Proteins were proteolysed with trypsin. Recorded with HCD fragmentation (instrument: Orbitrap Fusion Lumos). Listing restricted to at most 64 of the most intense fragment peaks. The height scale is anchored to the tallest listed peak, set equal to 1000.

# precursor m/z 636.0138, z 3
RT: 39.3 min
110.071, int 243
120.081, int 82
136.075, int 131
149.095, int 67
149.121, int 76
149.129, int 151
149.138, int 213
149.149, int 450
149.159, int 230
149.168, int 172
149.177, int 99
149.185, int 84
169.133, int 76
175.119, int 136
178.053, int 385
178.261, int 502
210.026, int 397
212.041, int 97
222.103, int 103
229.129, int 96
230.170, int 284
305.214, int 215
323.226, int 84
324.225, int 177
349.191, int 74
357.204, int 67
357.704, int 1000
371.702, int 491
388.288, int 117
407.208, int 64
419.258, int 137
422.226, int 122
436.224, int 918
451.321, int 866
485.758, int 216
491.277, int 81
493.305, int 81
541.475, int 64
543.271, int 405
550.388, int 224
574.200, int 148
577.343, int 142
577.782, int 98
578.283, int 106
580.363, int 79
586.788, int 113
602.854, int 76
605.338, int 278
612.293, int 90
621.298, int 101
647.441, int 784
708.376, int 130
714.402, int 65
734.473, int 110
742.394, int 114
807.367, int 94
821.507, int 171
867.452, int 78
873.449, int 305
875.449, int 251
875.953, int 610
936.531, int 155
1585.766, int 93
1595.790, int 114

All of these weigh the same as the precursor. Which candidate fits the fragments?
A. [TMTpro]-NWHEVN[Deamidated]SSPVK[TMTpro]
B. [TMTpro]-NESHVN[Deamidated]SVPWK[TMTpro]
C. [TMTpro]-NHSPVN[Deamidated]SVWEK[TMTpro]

[TMTpro]-NWHEVN[Deamidated]SSPVK[TMTpro], choice A.

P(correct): 99%
Matched peaks: 436.224 [b4^2] | 451.321 [y1] | 647.441 [y3] | 371.702 [b3^2] | 543.271 [b6^2] | 605.338 [b2] | 110.071 [H immonium] | 550.388 [y2] | 485.758 [b5^2] | 305.214 [tag ion] | 324.225 [y3^2] | 821.507 [y5] | 936.531 [y6] | 577.343 [a2] | 419.258 [b1] | 742.394 [b3] | 586.788 [b7^2] | 734.473 [y4] | 578.283 [b7-18^2 M+1] | 621.298 [b8-18^2] | 577.782 [b7-18^2] | 714.402 [a3]